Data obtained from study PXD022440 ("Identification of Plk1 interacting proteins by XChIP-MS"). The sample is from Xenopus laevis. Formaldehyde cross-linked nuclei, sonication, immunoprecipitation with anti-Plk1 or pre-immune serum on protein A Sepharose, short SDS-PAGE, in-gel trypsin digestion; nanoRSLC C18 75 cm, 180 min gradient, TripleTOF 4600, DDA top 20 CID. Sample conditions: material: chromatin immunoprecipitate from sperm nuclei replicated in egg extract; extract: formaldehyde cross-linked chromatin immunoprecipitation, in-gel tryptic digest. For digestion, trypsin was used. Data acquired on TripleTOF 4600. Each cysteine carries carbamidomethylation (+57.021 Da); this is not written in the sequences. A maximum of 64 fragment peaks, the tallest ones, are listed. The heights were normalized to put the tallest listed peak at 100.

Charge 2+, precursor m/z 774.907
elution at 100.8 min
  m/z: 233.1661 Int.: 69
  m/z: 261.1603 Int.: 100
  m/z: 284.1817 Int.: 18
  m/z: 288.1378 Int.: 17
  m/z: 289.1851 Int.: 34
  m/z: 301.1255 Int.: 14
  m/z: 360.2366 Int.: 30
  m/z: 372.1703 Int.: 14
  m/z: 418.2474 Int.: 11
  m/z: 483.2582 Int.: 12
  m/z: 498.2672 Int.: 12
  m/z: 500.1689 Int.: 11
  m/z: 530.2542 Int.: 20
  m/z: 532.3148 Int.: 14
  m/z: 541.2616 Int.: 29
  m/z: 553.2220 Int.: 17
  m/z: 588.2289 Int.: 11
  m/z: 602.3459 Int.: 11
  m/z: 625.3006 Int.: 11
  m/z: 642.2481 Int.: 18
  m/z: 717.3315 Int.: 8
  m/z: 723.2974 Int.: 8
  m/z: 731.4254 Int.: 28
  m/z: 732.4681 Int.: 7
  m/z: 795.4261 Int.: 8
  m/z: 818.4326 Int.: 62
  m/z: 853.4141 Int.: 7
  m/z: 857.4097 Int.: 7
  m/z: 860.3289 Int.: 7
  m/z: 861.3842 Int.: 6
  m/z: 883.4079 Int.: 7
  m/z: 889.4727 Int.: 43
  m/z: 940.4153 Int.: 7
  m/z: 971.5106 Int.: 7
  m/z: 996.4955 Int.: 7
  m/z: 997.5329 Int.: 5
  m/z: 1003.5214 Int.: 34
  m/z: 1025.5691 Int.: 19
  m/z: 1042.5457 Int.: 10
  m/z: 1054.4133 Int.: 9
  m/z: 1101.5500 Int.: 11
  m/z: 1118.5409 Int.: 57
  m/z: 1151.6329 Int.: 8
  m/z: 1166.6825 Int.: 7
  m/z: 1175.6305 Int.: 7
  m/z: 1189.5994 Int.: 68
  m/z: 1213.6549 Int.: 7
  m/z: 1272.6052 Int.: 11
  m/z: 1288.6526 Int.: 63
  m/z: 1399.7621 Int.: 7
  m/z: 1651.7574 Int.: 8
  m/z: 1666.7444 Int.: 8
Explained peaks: {"a2": 233.1661, "b2": 261.1603, "y3": 289.1851, "b3": 360.2366, "y6": 602.3459, "y8": 818.4326, "y9": 889.4727, "y10": 1003.5214, "y11": 1118.5409, "y12": 1189.5994, "y13": 1288.6526}
Proposed peptides:
#1 FIVADNASEALEAAK [0.99]
PTMs: none
Molecular formula: C68H109N17O24
Taxon: Xenopus laevis